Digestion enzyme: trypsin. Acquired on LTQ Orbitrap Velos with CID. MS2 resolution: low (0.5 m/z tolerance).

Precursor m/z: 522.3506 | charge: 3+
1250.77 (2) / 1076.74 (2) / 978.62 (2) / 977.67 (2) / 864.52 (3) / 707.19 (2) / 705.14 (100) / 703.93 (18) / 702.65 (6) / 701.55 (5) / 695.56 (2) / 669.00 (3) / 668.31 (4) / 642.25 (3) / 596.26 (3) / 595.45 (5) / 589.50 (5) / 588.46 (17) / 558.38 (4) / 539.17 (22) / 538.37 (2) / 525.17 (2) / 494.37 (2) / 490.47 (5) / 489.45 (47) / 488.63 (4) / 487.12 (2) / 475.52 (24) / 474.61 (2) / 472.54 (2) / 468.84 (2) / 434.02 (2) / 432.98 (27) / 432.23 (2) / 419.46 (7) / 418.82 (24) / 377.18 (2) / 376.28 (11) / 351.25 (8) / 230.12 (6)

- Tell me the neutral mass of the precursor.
  The expression (m/z − 1.00728) × 3 evaluates to 1564.030 Da.

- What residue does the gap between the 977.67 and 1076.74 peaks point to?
  The observed gap, 99.07, agrees with the residue mass of valine (V), 99.07.

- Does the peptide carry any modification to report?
  Yes, namely a TMT 6/10/11-plex tag on the N-terminus, a TMT 6/10/11-plex tag on K1 and a TMT 6/10/11-plex tag on K8.

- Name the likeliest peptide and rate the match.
  1. (tmt)-K(tmt)GGYIVIK(tmt) (prob. 99%)

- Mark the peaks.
  376.28 = y1, 588.46 = y3, 978.62 = y7, 977.67 = b5, 1076.74 = b6, 539.17 = b6++, 595.45 = b7++, 432.98 = y5++ or b4++, 489.45 = y2 or b5++, 377.18 = y1 13C, 589.50 = y3 13C

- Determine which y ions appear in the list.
  y1, y3 and y7.

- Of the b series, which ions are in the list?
  b5, b6 and b7.